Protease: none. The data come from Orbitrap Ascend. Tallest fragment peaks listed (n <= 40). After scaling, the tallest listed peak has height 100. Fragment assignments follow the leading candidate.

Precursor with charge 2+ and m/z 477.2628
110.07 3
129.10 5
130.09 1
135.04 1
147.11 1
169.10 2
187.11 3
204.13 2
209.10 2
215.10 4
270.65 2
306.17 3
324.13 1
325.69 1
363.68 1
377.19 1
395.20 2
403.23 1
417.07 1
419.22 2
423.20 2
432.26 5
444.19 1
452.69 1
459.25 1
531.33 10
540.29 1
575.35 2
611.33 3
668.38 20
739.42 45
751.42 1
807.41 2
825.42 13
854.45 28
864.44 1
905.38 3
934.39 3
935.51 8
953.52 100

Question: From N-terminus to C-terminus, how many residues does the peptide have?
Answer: Length: 8 residues.

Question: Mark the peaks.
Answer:
mz,ion
147.11,y1 +K
432.26,y3 +RE
531.33,y4 +V
668.38,y5 +H
739.42,y6 +A
854.45,y7 +D
215.10,b2 +VD
423.20,b4 +AH
807.41,b7 +VRE
129.10,y1-H2O
130.09,y1-NH3
325.69,y5-H2O^2+
395.20,b7-H2O^2+
187.11,a2
953.52,parent
209.10,int. AH
324.13,int. DAH
110.07,Imm-H

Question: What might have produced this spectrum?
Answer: {"VDAHVREK": "confident, 99%"}

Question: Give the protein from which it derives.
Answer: E3 ubiquitin-protein ligase TRIM23 (TRIM23, P36406), residues 310 to 317.

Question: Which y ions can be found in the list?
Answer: y1, y3, y4, y5, y6 and y7.

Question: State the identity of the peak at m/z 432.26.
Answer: It is y3 at m/z 432.26: the last 3 residues (REK), charge 1+.